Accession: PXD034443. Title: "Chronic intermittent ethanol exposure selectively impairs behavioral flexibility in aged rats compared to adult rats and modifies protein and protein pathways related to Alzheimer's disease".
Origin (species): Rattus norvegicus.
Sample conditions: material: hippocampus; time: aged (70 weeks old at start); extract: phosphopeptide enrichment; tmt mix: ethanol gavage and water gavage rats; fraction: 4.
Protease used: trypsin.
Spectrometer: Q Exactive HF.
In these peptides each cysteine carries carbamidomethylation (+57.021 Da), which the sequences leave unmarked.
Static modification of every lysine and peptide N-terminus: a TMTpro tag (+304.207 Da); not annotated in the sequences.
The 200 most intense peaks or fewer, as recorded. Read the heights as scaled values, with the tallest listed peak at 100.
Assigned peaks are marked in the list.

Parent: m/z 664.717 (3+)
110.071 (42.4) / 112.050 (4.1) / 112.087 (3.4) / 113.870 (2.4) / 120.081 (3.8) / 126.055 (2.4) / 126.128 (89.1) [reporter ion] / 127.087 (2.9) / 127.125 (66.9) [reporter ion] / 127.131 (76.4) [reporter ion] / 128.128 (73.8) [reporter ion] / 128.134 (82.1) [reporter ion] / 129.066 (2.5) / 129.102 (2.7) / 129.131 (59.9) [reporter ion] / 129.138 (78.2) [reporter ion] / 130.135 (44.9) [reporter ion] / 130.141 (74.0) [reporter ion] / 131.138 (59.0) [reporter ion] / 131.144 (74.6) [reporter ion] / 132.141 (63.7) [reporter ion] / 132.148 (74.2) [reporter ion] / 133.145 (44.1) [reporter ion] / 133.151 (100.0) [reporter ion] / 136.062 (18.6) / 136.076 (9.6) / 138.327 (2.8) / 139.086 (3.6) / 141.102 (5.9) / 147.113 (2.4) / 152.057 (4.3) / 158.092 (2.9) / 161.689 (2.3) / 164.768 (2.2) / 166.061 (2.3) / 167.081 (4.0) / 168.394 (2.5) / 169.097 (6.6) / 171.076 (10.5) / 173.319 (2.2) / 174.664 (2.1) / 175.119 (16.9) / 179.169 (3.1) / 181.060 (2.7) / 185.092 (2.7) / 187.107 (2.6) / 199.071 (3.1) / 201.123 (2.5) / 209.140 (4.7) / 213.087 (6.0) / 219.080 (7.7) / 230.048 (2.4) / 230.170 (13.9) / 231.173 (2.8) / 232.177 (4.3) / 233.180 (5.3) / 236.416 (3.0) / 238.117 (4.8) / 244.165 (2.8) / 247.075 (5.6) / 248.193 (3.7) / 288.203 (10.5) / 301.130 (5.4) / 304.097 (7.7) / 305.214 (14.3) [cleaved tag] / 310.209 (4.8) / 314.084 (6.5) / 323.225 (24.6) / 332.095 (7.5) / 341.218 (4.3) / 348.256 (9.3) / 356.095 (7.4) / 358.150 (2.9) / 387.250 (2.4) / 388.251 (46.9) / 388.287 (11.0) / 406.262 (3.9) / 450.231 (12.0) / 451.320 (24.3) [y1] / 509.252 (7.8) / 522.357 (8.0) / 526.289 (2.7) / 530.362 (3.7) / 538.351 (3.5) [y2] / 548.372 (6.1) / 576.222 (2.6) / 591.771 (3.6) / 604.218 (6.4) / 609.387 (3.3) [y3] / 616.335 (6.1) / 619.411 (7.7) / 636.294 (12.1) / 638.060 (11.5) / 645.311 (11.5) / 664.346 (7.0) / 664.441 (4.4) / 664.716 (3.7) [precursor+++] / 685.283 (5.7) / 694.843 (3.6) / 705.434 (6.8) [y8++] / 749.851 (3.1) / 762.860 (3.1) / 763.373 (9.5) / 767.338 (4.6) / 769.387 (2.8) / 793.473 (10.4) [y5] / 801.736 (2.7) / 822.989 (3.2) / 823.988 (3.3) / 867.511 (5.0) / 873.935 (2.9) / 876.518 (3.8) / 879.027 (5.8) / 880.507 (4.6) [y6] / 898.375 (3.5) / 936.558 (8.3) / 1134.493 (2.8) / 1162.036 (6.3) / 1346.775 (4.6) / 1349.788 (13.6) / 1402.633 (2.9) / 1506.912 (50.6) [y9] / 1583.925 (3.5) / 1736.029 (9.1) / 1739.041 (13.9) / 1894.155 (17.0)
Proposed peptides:
#1 T(+79.97)PPKSPSASK: 85%
#2 other: 15%
Modified residues: phosphorylation on T1
Elemental formula: C67[13C]21H150N15[15N]6O27P
Theoretical neutral mass: 1991.1274 Da
Matched intensity: 64%
Bond coverage: 7 of 9
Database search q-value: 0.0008
Measured neutral mass: 1991.129 Da
Residues whose order the peaks leave open: P3-K4, P6-S7